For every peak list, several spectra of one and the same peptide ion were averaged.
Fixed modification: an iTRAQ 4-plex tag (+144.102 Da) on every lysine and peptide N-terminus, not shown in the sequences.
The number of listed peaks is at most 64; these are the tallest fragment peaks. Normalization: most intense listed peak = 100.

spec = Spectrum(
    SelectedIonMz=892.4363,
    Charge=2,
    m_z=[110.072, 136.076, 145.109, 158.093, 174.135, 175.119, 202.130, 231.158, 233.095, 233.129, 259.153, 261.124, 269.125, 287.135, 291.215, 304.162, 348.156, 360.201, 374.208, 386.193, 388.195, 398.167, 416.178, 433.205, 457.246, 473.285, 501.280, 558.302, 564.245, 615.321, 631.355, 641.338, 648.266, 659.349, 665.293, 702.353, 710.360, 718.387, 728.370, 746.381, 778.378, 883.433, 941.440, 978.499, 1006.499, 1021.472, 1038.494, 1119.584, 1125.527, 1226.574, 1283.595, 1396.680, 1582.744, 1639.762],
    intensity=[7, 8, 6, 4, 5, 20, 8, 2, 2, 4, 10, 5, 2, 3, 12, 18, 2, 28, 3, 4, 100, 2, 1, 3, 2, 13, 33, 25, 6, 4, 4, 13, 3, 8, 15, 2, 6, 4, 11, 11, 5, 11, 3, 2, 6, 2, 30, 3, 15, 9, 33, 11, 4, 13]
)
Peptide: GGEIGTSPYITMEER 0.99
Modified residues: only the fixed ones
Monoisotopic mass: 1782.8580 Da
Cleavages seen: 14 of 14
Protein match: Hexose transporter 1 (HT1, Q7KWJ5)
Protein positions: 481-495
Organism: Plasmodium falciparum
Order not fixed by the main ion series: none
Labelled peaks: [(175.119, "y1+"), (304.162, "y2+"), (433.205, "y3+"), (564.245, "y4+"), (665.293, "y5+"), (778.378, "y6+"), (941.440, "y7+"), (1038.494, "y8+"), (1125.527, "y9+"), (1226.574, "y10+"), (1283.595, "y11+"), (1396.680, "y12+"), (1582.744, "y14+"), (202.130, "b1+"), (259.153, "b2+"), (388.195, "b3+"), (501.280, "b4+"), (558.302, "b5+"), (659.349, "b6+"), (746.381, "b7+"), (1006.499, "b9+"), (1119.584, "b10+"), (158.093, "y1-NH3+"), (287.135, "y2-NH3+"), (416.178, "y3-NH3+"), (648.266, "y5-NH3+"), (1021.472, "y8-NH3+"), (641.338, "b6-H2O+"), (728.370, "b7-H2O+"), (174.135, "a1+"), (231.158, "a2+"), (360.201, "a3+"), (473.285, "a4+"), (631.355, "a6+"), (718.387, "a7+"), (978.499, "a9+"), (883.433, "prec-H2O++"), (233.095, "int. TM"), (233.129, "int. PY-CO"), (261.124, "int. PY"), (348.156, "int. SPY"), (374.208, "int. PYI"), (136.076, "imm(Y)"), (145.109, "tag ion")]

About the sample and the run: The sample is from Plasmodium falciparum. Ion dissociation was performed by HCD.